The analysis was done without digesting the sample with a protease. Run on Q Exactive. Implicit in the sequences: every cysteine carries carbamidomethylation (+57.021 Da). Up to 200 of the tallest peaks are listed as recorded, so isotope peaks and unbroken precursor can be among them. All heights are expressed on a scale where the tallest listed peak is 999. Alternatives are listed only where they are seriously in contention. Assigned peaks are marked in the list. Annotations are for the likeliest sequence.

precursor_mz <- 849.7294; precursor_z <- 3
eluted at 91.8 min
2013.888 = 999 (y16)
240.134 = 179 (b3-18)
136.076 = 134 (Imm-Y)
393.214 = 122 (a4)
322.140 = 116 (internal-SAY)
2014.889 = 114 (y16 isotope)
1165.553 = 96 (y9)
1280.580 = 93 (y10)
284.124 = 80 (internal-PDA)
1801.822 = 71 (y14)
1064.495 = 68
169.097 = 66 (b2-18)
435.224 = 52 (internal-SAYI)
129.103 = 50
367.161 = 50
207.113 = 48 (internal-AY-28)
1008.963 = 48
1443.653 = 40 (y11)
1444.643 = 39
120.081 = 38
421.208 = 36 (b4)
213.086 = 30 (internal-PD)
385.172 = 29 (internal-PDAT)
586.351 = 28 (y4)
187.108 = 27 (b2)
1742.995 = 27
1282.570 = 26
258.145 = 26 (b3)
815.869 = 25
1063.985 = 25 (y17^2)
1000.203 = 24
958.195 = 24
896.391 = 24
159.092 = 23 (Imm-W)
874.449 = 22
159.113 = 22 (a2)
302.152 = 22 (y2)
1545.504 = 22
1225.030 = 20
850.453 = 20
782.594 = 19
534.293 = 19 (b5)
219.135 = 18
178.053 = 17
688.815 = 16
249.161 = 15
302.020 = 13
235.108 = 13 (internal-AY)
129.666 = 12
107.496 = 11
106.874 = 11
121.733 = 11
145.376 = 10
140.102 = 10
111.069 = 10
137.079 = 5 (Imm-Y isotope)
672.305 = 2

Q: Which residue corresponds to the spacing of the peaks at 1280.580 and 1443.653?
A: The spacing comes out at 163.073. That corresponds to tyrosine (Y), residue mass 163.063.

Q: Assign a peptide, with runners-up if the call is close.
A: VSAYIPDATWYDYETGEKRPW
Chance of being right: 99%
Next best: none close

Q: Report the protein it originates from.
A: Sucrase-isomaltase, intestinal (Sis, F8VQM5), residues 743 to 763.

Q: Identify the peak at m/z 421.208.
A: That peak, m/z 421.208, is b4: the first 4 residues (VSAY), charge 1+.